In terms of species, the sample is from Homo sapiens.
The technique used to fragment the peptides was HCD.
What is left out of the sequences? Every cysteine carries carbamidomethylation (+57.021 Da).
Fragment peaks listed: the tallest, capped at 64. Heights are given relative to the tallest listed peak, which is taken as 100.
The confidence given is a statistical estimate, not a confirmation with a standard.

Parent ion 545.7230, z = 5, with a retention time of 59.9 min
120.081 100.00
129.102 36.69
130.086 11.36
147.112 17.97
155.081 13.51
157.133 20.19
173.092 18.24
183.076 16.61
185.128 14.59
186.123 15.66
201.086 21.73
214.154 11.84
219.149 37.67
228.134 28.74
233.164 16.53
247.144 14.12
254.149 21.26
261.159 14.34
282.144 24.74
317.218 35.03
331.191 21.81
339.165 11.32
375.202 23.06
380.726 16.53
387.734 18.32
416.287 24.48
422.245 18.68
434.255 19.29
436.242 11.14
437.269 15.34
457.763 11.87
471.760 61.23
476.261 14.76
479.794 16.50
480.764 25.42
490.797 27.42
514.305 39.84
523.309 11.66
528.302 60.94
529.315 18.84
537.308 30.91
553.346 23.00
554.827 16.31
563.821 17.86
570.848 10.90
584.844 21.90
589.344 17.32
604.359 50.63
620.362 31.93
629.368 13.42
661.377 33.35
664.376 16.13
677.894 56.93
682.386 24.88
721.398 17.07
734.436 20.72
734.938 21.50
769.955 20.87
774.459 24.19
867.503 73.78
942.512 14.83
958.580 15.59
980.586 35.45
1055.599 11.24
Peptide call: EAVGKPHGIAIIALFVQIGKEHVGLK
Estimated confidence: 99%
Competing matches: none in contention
Modified residues: none | Explained intensity: 78% | Source protein: Carbonic anhydrase-related protein (CA8, P35219) | Residues: 155-180 | Species: Homo sapiens | Order not fixed by the main ion series: E1-A2, V3-A10, G19-K20, G24-L25
Marked peaks: 147.112 = y1 | 317.218 = y3 | 416.287 = y4 | 553.346 = y5 | 682.386 = y6 | 228.134 = y6^3 | 867.503 = y8 | 434.255 = y8^2 | 980.586 = y9 | 490.797 = y9^2 | 554.827 = y10^2 | 604.359 = y11^2 | 677.894 = y12^2 | 734.436 = y13^2 | 769.955 = y14^2 | 201.086 = b2 | 480.764 = b10^2 | 537.308 = b11^2 | 629.368 = b13^2 | 129.102 = y1-H2O | 130.086 = y1-NH3 | 664.376 = y6-H2O | 183.076 = b2-H2O | 282.144 = b3-H2O | 339.165 = b4-H2O | 436.242 = b9-H2O^2 | 942.512 = b10-H2O | 471.760 = b10-H2O^2 | 1055.599 = b11-H2O | 528.302 = b11-H2O^2 | 584.844 = b12-H2O^2 | 620.362 = b13-H2O^2 | 173.092 = a2 | 157.133 = internal-IA-CO | 185.128 = internal-IA | 186.123 = internal-GK | 219.149 = internal-FV-CO | 233.164 = internal-LF-CO | 247.144 = internal-FV | 261.159 = internal-LF | 375.202 = internal-FVQ | 476.261 = internal-PHGIA | 589.344 = internal-PHGIAI | 120.081 = Imm-F | 734.938 = y13^2 isotope